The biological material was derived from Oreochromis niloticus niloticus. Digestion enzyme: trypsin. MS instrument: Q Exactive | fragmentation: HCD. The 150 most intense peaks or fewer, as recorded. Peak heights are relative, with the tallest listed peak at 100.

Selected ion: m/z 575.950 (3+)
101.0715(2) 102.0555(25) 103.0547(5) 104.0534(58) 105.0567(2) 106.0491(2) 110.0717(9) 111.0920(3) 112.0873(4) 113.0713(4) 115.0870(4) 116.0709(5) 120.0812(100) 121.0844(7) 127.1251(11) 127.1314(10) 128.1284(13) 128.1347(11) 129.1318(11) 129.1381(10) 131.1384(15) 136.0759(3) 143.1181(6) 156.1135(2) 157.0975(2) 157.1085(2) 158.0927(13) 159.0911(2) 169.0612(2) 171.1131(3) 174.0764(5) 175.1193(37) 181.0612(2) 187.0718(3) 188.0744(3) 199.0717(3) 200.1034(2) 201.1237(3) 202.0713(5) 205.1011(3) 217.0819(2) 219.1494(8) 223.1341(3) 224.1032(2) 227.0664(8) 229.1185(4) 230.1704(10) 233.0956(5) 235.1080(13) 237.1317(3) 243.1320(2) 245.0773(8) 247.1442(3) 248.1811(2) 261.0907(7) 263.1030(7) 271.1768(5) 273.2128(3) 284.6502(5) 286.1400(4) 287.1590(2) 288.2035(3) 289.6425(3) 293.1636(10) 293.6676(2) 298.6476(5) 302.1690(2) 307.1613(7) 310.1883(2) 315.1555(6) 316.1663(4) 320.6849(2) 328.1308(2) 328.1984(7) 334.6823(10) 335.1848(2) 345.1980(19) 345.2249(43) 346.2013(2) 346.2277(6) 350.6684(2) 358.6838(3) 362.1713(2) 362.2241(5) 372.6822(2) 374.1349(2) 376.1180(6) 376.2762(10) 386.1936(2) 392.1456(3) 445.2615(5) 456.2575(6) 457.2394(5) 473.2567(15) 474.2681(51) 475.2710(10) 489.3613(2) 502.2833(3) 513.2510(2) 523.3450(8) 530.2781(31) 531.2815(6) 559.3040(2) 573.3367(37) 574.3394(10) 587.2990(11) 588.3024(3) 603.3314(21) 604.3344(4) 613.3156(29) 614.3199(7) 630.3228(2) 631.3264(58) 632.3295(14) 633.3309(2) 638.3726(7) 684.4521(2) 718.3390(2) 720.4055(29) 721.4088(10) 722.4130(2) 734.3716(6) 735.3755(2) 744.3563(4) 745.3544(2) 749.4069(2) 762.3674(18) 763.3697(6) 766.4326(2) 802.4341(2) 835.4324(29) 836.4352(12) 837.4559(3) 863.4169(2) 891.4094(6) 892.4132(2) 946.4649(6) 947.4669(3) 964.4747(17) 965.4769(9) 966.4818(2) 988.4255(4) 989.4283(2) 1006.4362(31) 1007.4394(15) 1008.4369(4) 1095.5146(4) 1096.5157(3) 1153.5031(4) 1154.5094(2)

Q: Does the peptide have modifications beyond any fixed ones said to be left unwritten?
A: Yes: a TMT 6/10/11-plex tag on the N-terminus.

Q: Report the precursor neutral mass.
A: It is 1724.828 Da, since (m/z − 1.00728) × 3 gives that value.

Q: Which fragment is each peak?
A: 101.0715: imm(Q), 102.0555: imm(E), 104.0534: imm(M), 105.0567: imm(M) isotope, 112.0873: imm(R-NH3), 120.0812: imm(F), 121.0844: imm(F) isotope, 127.1251: reporter ion, 127.1314: reporter ion, 128.1284: reporter ion, 128.1347: reporter ion, 129.1318: reporter ion, 129.1381: reporter ion, 131.1384: reporter ion, 143.1181: int. GL-CO, 157.1085: y(1)-H2O, 158.0927: y(1)-NH3, 169.0612: int. EG-H2O, 171.1131: int. GL, 175.1193: y(1), 187.0718: int. EG, 201.1237: int. VE-CO, 205.1011: int. TM-CO, 217.0819: int. ED-CO, 219.1494: int. FV-CO, 227.0664: int. ED-H2O, 229.1185: int. VE, 230.1704: intact tag, 233.0956: int. TM, 235.1080: int. DF-CO, 245.0773: int. ED, 247.1442: int. FV, 261.0907: int. ME, 263.1030: int. DF, 271.1768: y(2)-NH3, 286.1400: int. VEG, 288.2035: y(2), 328.1984: y(3)-NH3, 345.1980: b(1), 345.2249: y(3), 346.2013: b(1) isotope, 346.2277: y(3) isotope, 362.1713: int. DFV, 374.1349: int. EDF-H2O, 376.1180: int. MED, 392.1456: int. EDF, 445.2615: a(2), 456.2575: y(4)-H2O, 457.2394: y(4)-NH3, 473.2567: b(2), 474.2681: y(4), 475.2710: y(4) isotope, 502.2833: a(3), 513.2510: b(3)-NH3, 530.2781: b(3), 531.2815: b(3) isotope, 573.3367: y(5), 574.3394: y(5) isotope, 603.3314: a(4), 604.3344: a(4) isotope, 613.3156: b(4)-H2O, 614.3199: b(4)-H2O isotope, 631.3264: b(4), 632.3295: b(4) isotope, 633.3309: b(4) 2nd isotope, 720.4055: y(6), 721.4088: y(6) isotope, 722.4130: y(6) 2nd isotope, 734.3716: a(5), 735.3755: a(5) isotope, 744.3563: b(5)-H2O, 745.3544: b(5)-H2O isotope, 762.3674: b(5), 763.3697: b(5) isotope, 835.4324: y(7), 836.4352: y(7) isotope, 863.4169: prec++, 891.4094: b(6), 892.4132: b(6) isotope, 946.4649: y(8)-H2O, 947.4669: y(8)-H2O isotope, 964.4747: y(8), 965.4769: y(8) isotope, 966.4818: y(8) 2nd isotope, 988.4255: b(7)-H2O, 989.4283: b(7)-H2O isotope, 1006.4362: b(7), 1007.4394: b(7) isotope, 1008.4369: b(7) 2nd isotope, 1095.5146: y(9), 1096.5157: y(9) isotope, 1153.5031: b(8), 1154.5094: b(8) isotope

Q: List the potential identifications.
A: (tmt)-DQGTMEDFVEGLR - firm

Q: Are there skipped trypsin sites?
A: Count: 0.